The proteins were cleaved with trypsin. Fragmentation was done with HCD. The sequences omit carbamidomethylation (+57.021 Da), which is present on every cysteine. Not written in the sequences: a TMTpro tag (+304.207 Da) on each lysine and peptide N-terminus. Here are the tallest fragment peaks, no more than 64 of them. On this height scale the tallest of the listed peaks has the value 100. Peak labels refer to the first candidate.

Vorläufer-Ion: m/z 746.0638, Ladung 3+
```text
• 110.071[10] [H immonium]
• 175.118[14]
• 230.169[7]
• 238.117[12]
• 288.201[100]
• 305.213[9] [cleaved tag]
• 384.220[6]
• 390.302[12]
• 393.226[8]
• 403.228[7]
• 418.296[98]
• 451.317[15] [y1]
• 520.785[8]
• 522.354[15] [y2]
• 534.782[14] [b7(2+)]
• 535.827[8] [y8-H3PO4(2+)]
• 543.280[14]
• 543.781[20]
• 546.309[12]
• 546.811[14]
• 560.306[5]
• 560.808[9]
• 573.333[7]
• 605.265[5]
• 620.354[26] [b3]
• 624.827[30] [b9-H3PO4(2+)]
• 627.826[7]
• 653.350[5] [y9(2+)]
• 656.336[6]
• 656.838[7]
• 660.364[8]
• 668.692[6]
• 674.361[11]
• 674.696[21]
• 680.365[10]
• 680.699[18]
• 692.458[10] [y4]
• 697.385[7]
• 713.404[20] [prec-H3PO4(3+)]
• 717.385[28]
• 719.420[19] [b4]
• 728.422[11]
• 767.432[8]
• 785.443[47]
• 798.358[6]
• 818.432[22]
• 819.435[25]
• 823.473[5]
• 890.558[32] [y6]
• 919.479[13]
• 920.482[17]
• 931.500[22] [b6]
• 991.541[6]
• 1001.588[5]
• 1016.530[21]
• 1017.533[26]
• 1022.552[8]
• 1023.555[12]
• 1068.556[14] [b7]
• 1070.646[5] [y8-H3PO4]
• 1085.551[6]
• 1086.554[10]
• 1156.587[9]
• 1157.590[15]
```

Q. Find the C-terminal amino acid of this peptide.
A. It is lysine (K).

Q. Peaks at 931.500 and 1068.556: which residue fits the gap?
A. A residue mass of 137.059, that of histidine (H), matches the observed gap of 137.056.

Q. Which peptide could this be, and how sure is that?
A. SLDVPDHPT[Phospho]PTGLAK
Assignment confidence: 98%

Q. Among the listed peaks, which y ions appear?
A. y1, y2, y4, y6 and y9.

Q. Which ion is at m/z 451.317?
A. The peak at m/z 451.317 is y1: the last residue (K), charge 1+.

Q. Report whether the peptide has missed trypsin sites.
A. The peptide contains none.

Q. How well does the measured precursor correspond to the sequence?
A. Calculated m/z: 746.0672; error: -4.5 ppm.